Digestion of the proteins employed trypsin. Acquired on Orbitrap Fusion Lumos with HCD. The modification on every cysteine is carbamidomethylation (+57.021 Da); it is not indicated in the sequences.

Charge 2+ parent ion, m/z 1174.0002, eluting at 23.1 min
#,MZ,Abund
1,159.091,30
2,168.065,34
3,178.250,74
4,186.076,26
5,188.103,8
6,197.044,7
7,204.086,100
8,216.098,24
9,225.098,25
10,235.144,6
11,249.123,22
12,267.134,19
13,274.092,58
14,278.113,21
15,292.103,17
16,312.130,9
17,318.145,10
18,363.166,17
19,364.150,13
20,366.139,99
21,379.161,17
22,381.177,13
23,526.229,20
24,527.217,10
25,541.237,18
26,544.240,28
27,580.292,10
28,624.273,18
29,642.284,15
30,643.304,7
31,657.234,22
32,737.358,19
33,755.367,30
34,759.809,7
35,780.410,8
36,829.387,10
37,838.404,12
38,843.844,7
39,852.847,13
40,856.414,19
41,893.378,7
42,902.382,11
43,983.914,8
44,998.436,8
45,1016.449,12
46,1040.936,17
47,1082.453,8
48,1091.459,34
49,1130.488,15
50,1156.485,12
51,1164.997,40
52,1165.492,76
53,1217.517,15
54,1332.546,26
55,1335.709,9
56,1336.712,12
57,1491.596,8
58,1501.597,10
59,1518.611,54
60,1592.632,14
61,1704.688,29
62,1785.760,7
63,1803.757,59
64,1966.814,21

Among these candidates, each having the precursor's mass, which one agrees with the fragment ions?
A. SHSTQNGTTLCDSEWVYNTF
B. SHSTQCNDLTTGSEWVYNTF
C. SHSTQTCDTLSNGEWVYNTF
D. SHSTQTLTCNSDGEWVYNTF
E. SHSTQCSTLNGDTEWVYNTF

D: SHSTQTLTCNSDGEWVYNTF.

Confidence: very high, 99%
Peak labels:
159.091,imm(W)
188.103,internal-NT-CO
216.098,internal-NT
225.098,b2
249.123,y2-H2O
267.134,y2
278.113,internal-YN
312.130,b3
363.166,y3-H2O
364.150,y3-NH3
379.161,internal-YNT
381.177,y3
526.229,y4-H2O
527.217,y4-NH3
541.237,b5
544.240,y4
624.273,b6-H2O
642.284,b6
643.304,y5
737.358,b7-H2O
755.367,b7
759.809,b14²⁺
829.387,y6
838.404,b8-H2O
843.844,b15-H2O²⁺
852.847,b15²⁺
856.414,b8
893.378,b16-H2O²⁺
902.382,b16²⁺
983.914,b17²⁺
998.436,b9-H2O
1016.449,b9
1040.936,b18²⁺
1082.453,b19-H2O²⁺
1091.459,b19²⁺
1130.488,b10
1164.997,p-H2O²⁺
1165.492,p-NH3²⁺
1217.517,b11
1332.546,b12
1491.596,y12
1501.597,b14-NH3
1518.611,b14
1592.632,y13
1704.688,b15
1785.760,b16-H2O
1803.757,b16
1966.814,b17